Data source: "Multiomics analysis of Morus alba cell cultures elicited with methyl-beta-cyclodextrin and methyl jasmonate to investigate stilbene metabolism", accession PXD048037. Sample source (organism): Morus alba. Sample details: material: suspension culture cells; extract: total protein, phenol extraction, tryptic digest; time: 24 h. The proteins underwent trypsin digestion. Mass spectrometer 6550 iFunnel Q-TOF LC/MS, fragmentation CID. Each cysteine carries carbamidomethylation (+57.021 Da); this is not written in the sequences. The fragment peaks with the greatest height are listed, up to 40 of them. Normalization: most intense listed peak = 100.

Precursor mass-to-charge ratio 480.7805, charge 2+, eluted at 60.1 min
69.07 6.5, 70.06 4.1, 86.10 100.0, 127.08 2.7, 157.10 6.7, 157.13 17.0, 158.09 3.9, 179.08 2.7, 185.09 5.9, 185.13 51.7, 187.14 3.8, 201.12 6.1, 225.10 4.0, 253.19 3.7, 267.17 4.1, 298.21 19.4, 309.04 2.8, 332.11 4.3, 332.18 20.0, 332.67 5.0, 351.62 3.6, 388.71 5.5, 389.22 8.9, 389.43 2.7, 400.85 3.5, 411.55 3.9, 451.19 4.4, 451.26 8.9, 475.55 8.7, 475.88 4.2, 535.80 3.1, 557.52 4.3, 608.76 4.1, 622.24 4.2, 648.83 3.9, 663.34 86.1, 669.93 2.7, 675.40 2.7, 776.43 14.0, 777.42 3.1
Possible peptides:
- ALIPDLYR [80%]
Matched peaks: {"imm P": 70.06, "imm L/I": 86.10, "a2": 157.13, "y1-NH3": 158.09, "b2": 185.13, "b3": 298.21, "y5^2+": 332.18, "y6^2+": 388.71, "y3": 451.26, "y5": 663.34, "y6": 776.43}